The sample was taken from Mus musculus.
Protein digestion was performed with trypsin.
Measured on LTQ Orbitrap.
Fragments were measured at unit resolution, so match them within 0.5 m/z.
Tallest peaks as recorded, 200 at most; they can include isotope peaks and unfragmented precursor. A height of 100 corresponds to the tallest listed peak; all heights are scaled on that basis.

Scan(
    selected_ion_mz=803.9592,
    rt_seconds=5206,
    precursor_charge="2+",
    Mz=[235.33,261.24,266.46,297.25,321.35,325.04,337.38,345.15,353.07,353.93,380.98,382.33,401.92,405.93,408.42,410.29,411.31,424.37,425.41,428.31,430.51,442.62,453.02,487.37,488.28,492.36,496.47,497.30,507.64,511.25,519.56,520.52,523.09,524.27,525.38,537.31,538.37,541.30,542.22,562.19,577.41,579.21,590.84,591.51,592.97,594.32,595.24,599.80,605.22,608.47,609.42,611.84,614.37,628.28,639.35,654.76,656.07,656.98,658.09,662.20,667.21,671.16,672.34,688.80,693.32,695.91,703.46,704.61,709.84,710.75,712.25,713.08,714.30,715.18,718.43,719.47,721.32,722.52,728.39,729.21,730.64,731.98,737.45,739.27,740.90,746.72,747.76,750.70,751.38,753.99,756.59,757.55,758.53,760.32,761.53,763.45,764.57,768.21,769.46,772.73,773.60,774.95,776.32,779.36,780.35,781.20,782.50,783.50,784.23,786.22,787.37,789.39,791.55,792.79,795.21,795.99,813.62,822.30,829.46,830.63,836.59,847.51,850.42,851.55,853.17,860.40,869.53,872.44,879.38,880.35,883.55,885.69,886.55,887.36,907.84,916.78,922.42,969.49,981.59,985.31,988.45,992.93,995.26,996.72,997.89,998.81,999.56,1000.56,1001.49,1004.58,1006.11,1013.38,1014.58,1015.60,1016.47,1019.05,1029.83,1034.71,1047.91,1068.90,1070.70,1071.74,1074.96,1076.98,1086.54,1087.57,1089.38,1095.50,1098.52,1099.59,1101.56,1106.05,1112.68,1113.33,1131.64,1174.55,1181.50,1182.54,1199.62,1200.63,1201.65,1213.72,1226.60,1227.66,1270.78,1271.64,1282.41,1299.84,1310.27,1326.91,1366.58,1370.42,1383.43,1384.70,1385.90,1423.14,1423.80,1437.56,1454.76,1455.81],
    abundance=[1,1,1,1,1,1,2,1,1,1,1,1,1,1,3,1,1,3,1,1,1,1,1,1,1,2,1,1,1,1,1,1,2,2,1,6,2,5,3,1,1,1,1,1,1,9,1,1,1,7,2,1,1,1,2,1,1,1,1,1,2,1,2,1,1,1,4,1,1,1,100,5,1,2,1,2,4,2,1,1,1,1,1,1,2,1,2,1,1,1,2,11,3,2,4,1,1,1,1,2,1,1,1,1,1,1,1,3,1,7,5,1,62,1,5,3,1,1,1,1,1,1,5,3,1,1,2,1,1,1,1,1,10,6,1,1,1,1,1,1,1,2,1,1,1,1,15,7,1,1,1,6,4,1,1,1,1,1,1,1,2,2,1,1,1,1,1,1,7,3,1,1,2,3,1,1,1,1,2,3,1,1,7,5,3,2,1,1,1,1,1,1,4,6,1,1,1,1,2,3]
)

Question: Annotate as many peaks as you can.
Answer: 337.38 y3 | 408.42 y4 | 537.31 y5 | 538.37 y5 M+1 | 594.32 y6 | 595.24 y6 M+1 | 608.47 b6 | 609.42 b6 M+1 | 703.46 b7-H2O | 704.61 b7-H2O M+1 | 712.25 y13^2+ | 721.32 b7 | 757.55 y7 | 758.53 y7 M+1 | 850.42 b8 | 851.55 b8 M+1 | 886.55 y8 | 887.36 y8 M+1 | 999.56 y9 | 1000.56 y9 M+1 | 1013.38 b9 | 1098.52 y10 | 1099.59 y10 M+1 | 1199.62 b11 | 1226.60 y11 | 1227.66 y11 M+1 | 1270.78 b12 | 1271.64 b12 M+1 | 1454.76 b14

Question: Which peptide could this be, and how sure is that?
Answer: LAPVQVLEYGEAIAK[Label:13C(6)]
Confidence: 99%
Runners-up: none

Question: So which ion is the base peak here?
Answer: The peak at m/z 712.25 comes from y13^2+, that is, the last 13 residues (PVQVLEYGEAIAK), charge 2+.

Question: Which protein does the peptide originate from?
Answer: Sorbin and SH3 domain-containing protein 1 (Sorbs1, Q62417), residues 1117 to 1131.

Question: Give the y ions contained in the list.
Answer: y3, y4, y5, y6, y7, y8, y9, y10, y11 and y13.

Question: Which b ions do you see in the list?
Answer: b6, b7, b8, b9, b11, b12 and b14.